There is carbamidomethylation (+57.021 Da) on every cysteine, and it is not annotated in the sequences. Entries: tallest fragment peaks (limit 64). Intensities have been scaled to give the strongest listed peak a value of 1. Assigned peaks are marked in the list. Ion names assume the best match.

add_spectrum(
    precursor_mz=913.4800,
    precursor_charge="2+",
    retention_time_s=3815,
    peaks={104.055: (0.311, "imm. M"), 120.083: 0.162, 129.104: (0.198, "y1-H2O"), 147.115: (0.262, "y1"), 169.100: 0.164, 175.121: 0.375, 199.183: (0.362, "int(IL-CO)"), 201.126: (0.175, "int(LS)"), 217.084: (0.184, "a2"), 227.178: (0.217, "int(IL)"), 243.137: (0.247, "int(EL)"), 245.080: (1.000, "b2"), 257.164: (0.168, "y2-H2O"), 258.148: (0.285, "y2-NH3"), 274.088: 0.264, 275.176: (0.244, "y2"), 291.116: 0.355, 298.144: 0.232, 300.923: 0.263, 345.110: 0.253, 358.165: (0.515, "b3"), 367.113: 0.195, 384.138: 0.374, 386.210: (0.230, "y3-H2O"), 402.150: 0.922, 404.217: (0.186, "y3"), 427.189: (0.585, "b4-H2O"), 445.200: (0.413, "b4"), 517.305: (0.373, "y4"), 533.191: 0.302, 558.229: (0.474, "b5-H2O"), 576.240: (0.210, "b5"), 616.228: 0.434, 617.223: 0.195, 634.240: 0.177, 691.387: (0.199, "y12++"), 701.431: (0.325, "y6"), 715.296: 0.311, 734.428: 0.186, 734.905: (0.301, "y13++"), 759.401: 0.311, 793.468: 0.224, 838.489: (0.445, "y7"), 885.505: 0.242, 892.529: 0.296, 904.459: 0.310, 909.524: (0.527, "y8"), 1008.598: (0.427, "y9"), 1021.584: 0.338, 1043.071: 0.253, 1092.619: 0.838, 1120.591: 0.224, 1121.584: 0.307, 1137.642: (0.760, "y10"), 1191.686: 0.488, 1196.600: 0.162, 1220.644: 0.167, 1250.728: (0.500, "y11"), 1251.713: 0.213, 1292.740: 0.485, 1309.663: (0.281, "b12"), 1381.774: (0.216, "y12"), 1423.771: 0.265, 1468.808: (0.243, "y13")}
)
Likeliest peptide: DELSMIEVAHAILEQK
Confidence: high, 90%
Formula: C79H132N20O27S; Mass error: +8.9 ppm; Intensity explained: 51%; From protein: Probable DNA-directed RNA polymerase subunit delta (rpoE, A0AAW8RCF8); Organism: Carnobacterium divergens

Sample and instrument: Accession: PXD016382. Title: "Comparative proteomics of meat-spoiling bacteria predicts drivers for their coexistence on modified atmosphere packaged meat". Recorded for this sample: material: bacterial cells; medium: meat simulation medium; time: exponential growth phase. Enzyme: trypsin. Fragmentation was carried out by HCD, with Q Exactive HF-X as the instrument.